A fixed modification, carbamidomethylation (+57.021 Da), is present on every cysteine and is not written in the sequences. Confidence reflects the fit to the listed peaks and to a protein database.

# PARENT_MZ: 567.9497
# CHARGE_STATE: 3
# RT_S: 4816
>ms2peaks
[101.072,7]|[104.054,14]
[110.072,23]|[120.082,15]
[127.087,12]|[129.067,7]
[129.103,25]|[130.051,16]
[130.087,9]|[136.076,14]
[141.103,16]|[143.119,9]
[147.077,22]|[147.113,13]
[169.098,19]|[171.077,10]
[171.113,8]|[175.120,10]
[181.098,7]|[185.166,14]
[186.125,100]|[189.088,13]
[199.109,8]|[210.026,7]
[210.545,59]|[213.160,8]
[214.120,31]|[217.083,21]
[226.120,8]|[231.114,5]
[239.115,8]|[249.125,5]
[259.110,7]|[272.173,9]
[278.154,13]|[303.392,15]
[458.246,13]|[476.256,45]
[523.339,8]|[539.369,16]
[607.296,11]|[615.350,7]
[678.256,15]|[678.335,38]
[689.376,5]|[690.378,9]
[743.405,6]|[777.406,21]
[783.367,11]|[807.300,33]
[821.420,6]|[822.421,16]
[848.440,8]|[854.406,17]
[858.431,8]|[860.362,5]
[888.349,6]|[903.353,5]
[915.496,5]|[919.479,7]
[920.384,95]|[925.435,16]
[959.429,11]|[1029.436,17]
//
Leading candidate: TDVTHTQAAVAMPTMK
Match confidence: 99%
Alternative assignments: n/a
Modified residues: none | Chemical formula: C71H120N20O24S2 | Theoretical neutral mass: 1700.8226 Da | Mass error: +2.8 ppm | Bonds covered: 9 of 15 | Measured neutral mass: 1700.827 Da | Order not fixed by the main ion series: T1-D2, V3-Q7, P13-T14
Ion assignments:
147.113: y1
278.154: y2
476.256: y4
607.296: y5
678.335: y6
777.406: y7
848.440: y8
919.479: y9
217.083: b2
783.367: b7
854.406: b8
925.435: b9
129.103: y1-H2O
130.087: y1-NH3
181.098: y3-H2O++
458.246: y4-H2O
189.088: a2
101.072: Imm-Q
104.054: Imm-M
110.072: Imm-H

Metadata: Sampled organism(s): Drosophila melanogaster. Digestion protease: trypsin. Precursors were fragmented using HCD.